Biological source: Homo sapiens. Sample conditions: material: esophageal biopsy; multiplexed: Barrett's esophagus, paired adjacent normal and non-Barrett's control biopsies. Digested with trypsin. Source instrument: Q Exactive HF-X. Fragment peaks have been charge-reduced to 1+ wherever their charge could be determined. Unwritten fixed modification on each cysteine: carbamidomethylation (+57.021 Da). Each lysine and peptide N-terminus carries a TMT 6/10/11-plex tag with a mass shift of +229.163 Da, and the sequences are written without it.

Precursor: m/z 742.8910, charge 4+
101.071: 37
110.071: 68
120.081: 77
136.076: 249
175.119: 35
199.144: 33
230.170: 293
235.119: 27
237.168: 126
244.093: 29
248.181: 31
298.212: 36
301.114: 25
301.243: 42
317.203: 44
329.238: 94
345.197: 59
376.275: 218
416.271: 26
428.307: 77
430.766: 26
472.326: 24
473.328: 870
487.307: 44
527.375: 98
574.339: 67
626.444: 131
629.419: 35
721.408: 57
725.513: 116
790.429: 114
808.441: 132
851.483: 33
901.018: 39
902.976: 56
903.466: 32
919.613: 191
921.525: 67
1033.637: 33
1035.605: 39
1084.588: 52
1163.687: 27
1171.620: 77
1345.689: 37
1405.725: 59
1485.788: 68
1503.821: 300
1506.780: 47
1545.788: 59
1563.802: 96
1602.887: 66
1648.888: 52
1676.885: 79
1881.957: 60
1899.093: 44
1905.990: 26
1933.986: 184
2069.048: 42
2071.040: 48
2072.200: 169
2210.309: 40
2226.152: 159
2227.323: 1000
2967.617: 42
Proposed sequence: SVASFSIYSPHTGIQEYQDGVPK
How sure: 99%
Mods: only the fixed ones
Molecular formula: C129[13C]8H208N30[15N]2O41
Theoretical neutral mass: 2967.5384 Da
Error: -1.2 ppm
Matched intensity: 51%
Backbone bonds with an ion: 18 of 22
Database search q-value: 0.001
Protein: Carboxypeptidase Q (CPQ, Q9Y646)
Position in protein: 206-228
Observed mass: 2967.535 Da
Residues the ladder does not order: P10-H11, Y17-D19, G20-V21
Ion assignments: Imm-Q at 101.071, Imm-H at 110.071, Imm-F at 120.081, Imm-Y at 136.076, tag ion at 230.170, internal PH at 235.119, y(2)²⁺ at 237.168, internal QD at 244.093, internal QDG at 301.114, b(1) at 317.203, y(1) at 376.275, b(2) at 416.271, y(2) at 473.328, b(3) at 487.307, b(4) at 574.339, y(4) at 629.419, b(5) at 721.408, b(6)-H2O at 790.429, b(6) at 808.441, b(15)²⁺ at 902.976, b(7) at 921.525, b(8) at 1084.588, b(9) at 1171.620, b(11) at 1405.725, b(12) at 1506.780, b(13)-H2O at 1545.788, b(13) at 1563.802, a(14) at 1648.888, b(14) at 1676.885, a(16) at 1905.990, b(16) at 1933.986